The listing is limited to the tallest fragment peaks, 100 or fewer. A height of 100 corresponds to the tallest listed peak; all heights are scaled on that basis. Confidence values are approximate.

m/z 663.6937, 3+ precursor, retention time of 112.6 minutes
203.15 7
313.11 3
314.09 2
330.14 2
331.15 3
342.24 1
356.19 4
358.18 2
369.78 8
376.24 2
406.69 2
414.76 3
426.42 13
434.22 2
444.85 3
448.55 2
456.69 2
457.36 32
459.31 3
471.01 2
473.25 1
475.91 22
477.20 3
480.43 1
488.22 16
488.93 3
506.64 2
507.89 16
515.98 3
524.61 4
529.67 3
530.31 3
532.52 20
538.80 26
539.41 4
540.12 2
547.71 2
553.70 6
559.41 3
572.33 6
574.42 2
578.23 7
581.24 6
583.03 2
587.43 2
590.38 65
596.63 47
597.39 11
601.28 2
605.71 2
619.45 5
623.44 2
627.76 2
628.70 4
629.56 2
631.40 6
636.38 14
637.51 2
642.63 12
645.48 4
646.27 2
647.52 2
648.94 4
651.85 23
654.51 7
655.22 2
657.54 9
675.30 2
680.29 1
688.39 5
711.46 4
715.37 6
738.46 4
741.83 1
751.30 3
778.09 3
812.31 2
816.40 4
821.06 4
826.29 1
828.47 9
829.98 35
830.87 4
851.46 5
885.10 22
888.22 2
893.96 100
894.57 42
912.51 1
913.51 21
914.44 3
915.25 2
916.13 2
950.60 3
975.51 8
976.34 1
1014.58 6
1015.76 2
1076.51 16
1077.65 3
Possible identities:
* [+229.1629]-EVEQLM[+15.9949]TPQK[+229.1629]QPS (confidence 0.99)
Elemental formula: C80[13C]8H147N19[15N]2O28S | Calculated mass: 1988.0654 Da | Cleavages seen: 7 of 12 | Protein match: Fatty-acid amide hydrolase 1 (Faah, P97612) | Residues: 567-579 | Measured neutral mass: 1988.059 Da | Order taken from the database: E1-Q4, P8-Q9, P12-S13
Labelled peaks: 203.15 -> y2, 313.11 -> y3-H2O, 331.15 -> y3, 457.36 -> y6++, 488.22 -> b6++, 507.89 -> y7++, 538.80 -> b7++, 559.41 -> a3, 642.63 -> b9-H2O++, 688.39 -> y4, 715.37 -> b4, 828.47 -> b5, 829.98 -> b10++, 885.10 -> b11-H2O++, 893.96 -> b11++, 913.51 -> y6, 914.44 -> y6 13C, 975.51 -> b6, 976.34 -> b6 13C, 1014.58 -> y7, 1015.76 -> y7 13C, 1076.51 -> b7, 1077.65 -> b7 13C

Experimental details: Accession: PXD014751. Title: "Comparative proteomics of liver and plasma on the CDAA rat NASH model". Taxon: Rattus norvegicus. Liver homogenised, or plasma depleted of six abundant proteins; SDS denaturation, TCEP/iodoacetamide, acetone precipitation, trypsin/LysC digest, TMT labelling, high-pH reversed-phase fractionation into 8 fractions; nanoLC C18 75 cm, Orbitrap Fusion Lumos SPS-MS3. The sample: strain: Han Wistar (RjHan:WI); time: 12 weeks on diet; diet: CDAA and CSAA animals mixed in one TMT plex. The sample was digested using trypsin. The instrument was Orbitrap Fusion Lumos, and the fragmentation method was CID. Fragment m/z values are accurate only to about 0.5.